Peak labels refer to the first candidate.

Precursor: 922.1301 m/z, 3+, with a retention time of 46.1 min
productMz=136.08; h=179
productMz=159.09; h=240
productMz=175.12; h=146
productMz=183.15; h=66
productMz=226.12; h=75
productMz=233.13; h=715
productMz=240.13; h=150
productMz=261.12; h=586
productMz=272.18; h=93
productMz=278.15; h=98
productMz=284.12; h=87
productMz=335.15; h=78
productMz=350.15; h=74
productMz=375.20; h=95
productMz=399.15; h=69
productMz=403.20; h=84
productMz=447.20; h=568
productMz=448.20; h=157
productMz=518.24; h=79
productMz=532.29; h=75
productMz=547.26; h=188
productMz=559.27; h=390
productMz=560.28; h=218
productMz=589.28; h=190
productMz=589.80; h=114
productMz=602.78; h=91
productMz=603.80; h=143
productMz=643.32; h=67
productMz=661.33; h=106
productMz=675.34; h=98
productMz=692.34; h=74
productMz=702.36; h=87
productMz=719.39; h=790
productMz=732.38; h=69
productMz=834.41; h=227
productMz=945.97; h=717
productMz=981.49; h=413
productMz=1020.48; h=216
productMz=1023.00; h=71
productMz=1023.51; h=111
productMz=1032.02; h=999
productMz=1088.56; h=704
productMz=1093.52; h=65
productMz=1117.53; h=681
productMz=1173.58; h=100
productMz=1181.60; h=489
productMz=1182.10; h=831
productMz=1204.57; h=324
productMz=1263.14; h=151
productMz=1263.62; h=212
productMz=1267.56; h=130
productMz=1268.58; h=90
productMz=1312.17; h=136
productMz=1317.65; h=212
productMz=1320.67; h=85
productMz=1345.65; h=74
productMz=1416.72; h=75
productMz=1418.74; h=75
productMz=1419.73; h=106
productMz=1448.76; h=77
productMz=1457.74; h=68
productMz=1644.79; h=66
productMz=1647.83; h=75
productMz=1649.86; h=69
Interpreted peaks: no assignments
Shortlist: unknown
Neutral mass: 2763.368 Da

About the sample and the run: The sample under study is from Homo sapiens. Experimental condition: material: lens fiber cells; extract: urea-insoluble fraction. Proteins were digested with trypsin. The mass spectrometer used was Q Exactive, with HCD as the fragmentation method.